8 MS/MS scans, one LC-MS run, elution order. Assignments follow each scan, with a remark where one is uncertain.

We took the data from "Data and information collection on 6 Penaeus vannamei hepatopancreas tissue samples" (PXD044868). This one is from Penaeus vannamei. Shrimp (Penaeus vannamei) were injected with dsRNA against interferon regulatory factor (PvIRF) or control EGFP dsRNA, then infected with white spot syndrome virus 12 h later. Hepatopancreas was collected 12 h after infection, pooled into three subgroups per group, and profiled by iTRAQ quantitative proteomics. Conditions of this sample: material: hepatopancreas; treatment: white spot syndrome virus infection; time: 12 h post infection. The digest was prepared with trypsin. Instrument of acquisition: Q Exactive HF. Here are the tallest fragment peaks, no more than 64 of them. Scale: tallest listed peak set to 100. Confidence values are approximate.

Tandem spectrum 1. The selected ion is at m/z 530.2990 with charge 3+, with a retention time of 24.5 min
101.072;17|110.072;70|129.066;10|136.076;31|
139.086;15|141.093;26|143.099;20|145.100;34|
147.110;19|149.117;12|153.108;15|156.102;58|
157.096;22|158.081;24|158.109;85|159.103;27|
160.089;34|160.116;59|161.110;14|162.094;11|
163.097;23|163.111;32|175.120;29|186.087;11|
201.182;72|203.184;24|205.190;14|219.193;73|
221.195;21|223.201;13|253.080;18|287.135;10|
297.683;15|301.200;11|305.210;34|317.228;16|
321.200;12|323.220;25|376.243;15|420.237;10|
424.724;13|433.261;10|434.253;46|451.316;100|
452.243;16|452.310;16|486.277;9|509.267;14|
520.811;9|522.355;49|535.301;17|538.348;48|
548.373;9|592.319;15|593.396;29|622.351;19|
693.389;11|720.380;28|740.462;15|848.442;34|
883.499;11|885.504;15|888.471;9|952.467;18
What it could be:
1. [+304.2054]-M[+15.9949]GIAGSDVSK[+304.2054] [fairly confident, 90%]
Calculated monoisotopic mass: 1587.8752 Da
Peak annotations:
451.316,y1
538.348,y2
420.237,y5^2+
452.243,b1
509.267,b2
622.351,b3
693.389,b4
952.467,b7
888.471,b7-CH4SO
305.210,tag ion

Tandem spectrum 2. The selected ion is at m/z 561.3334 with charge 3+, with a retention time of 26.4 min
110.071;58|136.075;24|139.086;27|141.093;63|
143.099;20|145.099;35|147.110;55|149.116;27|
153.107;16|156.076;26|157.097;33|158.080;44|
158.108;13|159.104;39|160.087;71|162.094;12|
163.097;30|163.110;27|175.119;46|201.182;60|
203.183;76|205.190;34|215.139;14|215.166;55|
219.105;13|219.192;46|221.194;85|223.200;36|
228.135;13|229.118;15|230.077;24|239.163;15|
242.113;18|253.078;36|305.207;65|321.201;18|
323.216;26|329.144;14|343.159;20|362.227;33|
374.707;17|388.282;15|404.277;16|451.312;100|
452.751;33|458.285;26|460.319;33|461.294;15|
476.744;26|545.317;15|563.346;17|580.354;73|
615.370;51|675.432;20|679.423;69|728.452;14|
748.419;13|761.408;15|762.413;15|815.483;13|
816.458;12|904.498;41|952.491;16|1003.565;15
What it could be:
1. K[+304.2054]EINDVVEK[+304.2054] [leaning, 65%]
2. [+304.2054]-KEINDVVEK[+304.2054] [doubtful, 10%]
3. something else [doubtful, 25%]
Localization is not certain.
Peak annotations (best match):
451.312,y1
580.354,y2
679.423,y3
675.432,b3
904.498,b5
452.751,b5^2+
1003.565,b6
545.317,b2-NH3

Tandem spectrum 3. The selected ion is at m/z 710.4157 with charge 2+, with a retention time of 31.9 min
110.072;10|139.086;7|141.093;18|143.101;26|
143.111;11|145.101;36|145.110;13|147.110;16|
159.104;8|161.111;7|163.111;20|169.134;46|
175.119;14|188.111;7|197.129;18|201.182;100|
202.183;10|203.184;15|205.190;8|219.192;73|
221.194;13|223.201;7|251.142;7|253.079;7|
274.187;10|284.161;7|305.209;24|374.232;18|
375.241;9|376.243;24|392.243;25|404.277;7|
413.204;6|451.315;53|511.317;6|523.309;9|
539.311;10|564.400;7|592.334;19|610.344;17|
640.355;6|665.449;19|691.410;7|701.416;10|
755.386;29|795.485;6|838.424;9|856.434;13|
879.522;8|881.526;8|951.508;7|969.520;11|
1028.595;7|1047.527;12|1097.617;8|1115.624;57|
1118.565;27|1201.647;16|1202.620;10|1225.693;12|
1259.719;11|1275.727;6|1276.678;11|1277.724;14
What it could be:
1. [+304.2054]-SFTN[+0.9840]TIK[+304.2054] [confident, 99%]
Calculated monoisotopic mass: 1418.8231 Da
Peak annotations:
451.315,y1
564.400,y2
665.449,y3
881.526,y5
1028.595,y6
392.243,b1
539.311,b2
640.355,b3
755.386,b4
856.434,b5
969.520,b6
838.424,b5-H2O
951.508,b6-H2O
511.317,a2
701.416,precursor-H2O^2+

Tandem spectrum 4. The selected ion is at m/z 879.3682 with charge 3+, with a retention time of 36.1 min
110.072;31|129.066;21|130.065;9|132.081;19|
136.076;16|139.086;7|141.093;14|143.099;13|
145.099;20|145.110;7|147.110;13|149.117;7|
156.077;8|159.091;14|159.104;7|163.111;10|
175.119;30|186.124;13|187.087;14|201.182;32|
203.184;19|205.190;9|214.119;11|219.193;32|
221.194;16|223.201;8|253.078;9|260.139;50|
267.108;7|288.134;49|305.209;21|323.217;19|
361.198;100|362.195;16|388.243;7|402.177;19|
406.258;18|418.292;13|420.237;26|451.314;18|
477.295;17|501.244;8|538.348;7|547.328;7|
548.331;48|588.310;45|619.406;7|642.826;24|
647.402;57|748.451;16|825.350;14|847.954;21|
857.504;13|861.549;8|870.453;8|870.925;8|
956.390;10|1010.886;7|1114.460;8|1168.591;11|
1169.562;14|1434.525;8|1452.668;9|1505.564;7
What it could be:
1. TWNVVQHEHAC[+57.0215]C[+57.0215]GTMGYEDWR [confident, 99%]
Calculated monoisotopic mass: 2635.0791 Da | Taxon: Penaeus vannamei
Peak annotations:
175.119,y1
361.198,y2
825.350,y6
956.390,y7
1114.460,y9
1434.525,y11
1505.564,y12
288.134,b2
402.177,b3
501.244,b4
260.139,a2
110.072,immonium H
136.076,immonium Y
159.091,immonium W

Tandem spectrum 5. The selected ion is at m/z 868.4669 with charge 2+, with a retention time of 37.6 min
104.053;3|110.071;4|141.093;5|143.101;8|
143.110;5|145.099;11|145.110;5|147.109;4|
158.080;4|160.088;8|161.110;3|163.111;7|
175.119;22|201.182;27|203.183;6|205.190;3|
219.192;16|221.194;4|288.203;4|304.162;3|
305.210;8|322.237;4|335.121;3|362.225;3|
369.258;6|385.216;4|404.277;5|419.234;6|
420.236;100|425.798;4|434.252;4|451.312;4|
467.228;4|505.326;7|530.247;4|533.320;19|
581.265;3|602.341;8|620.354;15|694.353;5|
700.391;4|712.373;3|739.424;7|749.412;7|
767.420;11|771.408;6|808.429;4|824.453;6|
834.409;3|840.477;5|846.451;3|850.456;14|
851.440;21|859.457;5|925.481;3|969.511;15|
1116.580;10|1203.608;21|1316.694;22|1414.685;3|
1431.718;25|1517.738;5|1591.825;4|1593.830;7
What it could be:
1. [+304.2054]-DISFTPPSGQNIR [confident, 99%]
Calculated monoisotopic mass: 1734.9208 Da
Peak annotations:
175.119,y1
288.203,y2
771.408,y7
969.511,y9
1116.580,y10
1203.608,y11
1316.694,y12
420.236,b1
533.320,b2
620.354,b3
767.420,b4
385.216,y3-NH3
851.440,y8-NH3
602.341,b3-H2O
749.412,b4-H2O
850.456,b5-H2O
1431.718,b11-NH3
505.326,a2
739.424,a4
859.457,precursor-H2O^2+
581.265,internal PPSGQN
305.210,tag ion

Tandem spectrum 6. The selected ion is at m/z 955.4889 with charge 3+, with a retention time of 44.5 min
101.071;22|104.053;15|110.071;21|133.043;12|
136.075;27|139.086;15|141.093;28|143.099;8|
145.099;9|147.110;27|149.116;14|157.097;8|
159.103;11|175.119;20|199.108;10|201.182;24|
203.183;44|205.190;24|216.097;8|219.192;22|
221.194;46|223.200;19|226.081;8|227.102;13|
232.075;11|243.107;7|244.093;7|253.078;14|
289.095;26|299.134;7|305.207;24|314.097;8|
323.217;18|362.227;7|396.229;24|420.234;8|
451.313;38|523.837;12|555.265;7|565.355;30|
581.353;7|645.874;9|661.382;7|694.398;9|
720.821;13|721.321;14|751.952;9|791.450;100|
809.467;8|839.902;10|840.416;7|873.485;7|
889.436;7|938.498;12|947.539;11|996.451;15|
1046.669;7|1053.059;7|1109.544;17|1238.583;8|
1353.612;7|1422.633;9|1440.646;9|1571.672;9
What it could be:
1. TSQNSELNNMQDLVEDYK[+304.2054]K[+304.2054] [fairly confident, 90%]
Calculated monoisotopic mass: 2863.4483 Da | Taxon: Homo sapiens
Peak annotations:
451.313,y1
1046.669,y3
523.837,y3^2+
581.353,y4^2+
645.874,y5^2+
751.952,y7^2+
809.467,y8^2+
873.485,y9^2+
1053.059,y12^2+
299.134,b3-H2O
101.071,immonium Q
104.053,immonium M
136.075,immonium Y

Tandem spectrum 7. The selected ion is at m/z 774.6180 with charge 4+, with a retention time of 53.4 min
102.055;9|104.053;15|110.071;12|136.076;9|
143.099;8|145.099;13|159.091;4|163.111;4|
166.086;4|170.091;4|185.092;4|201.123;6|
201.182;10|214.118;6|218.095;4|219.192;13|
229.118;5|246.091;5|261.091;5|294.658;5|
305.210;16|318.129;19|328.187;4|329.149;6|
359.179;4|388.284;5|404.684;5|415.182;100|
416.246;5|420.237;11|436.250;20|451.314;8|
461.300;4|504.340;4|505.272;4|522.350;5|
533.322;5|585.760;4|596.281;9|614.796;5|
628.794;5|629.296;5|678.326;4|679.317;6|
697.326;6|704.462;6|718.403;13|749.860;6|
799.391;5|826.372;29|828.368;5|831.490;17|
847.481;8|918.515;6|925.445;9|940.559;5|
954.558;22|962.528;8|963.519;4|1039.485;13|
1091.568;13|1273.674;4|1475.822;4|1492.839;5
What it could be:
1. [+304.2054]-MC[+57.0215]TEVNMVDLVTVHHEMGHIEYF [fairly confident, 90%]
Calculated monoisotopic mass: 3094.4328 Da | Taxon: Penaeus vannamei
Peak annotations:
166.086,y1
329.149,y2
436.250,b1
596.281,b2
697.326,b3
826.372,b4
925.445,b5
1039.485,b6
679.317,b3-H2O
328.187,internal VDL
102.055,immonium E
104.053,immonium M
110.071,immonium H
136.076,immonium Y
305.210,tag ion

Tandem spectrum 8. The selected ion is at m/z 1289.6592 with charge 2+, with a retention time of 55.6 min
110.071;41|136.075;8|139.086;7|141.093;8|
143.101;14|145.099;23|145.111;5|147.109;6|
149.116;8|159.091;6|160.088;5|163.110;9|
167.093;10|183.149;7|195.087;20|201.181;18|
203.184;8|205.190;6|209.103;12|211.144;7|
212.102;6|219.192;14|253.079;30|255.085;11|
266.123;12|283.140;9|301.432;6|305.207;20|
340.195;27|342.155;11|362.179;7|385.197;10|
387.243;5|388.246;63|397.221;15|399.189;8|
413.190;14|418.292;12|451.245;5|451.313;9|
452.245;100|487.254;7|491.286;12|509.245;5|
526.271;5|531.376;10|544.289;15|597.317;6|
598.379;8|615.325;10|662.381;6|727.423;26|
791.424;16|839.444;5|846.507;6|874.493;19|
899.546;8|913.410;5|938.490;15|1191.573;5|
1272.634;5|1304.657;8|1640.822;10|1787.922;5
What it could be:
1. [+304.2054]-M[+15.9949]PLEFPTAEGLTDQLAFGHAL [fairly confident, 90%]
Calculated monoisotopic mass: 2577.3092 Da | Taxon: Penaeus vannamei
Peak annotations:
340.195,y3
397.221,y4
544.289,y5
615.325,y6
1640.822,y16
1787.922,y17
452.245,b1
662.381,b3
791.424,b4
938.490,b5
839.444,y8-NH3
727.423,b4-CH4SO
874.493,b5-CH4SO
266.123,internal GHA
342.155,internal FGH
399.189,internal PTAE
413.190,internal AFGH
487.254,internal PLEF
110.071,immonium H